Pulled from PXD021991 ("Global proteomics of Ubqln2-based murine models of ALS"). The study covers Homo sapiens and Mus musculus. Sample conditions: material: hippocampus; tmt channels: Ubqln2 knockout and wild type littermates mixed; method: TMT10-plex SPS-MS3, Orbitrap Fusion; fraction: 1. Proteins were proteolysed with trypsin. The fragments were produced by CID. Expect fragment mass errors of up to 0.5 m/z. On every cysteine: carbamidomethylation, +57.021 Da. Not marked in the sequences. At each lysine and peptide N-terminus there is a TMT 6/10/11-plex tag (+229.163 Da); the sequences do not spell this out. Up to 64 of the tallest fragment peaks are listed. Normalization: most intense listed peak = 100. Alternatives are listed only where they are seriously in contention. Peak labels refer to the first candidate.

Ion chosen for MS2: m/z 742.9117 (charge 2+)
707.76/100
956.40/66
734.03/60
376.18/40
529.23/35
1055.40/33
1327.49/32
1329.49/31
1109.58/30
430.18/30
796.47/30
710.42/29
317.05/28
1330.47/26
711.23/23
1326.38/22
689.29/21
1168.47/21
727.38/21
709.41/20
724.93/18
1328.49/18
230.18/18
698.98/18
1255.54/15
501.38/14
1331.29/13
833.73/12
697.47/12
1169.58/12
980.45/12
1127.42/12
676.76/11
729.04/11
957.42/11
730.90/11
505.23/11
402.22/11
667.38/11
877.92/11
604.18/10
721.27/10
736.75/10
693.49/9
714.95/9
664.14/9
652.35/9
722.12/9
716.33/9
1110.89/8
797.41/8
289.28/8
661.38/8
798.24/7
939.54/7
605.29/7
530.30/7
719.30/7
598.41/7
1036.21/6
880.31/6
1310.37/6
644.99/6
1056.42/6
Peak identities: a1 = 289.28, b1 = 317.05, y1 = 376.18, a2 = 402.22, b2 = 430.18, a3 = 501.38, y2 = 505.23, b3 = 529.23, b3 M+1 = 530.30, y3 = 652.35, a4 = 661.38, b4 = 689.29, y4 = 709.41, parent-H2O(2+) = 734.03, y5 = 796.47, y5 M+1 = 797.41, y6-NH3 = 939.54, y6 = 956.40, y6 M+1 = 957.42, b7 = 980.45, y7 = 1055.40, y7 M+1 = 1056.42, b8 = 1109.58, y8 = 1168.47, y8 M+1 = 1169.58
Putative peptide: SLVCSGFEK
P(correct): 99%
Modified residues: only the fixed ones | Molecular formula: C60[13C]8H111N13[15N]2O19S | Theoretical neutral mass: 1483.8110 Da | Matched intensity: 47% | Cleavages seen: 8 of 8 | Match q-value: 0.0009 | Source protein: Cx9C motif-containing protein 4 (Cmc4, Q61908) | Location: 47-55 | Organism: Mus musculus | Order taken from the database: none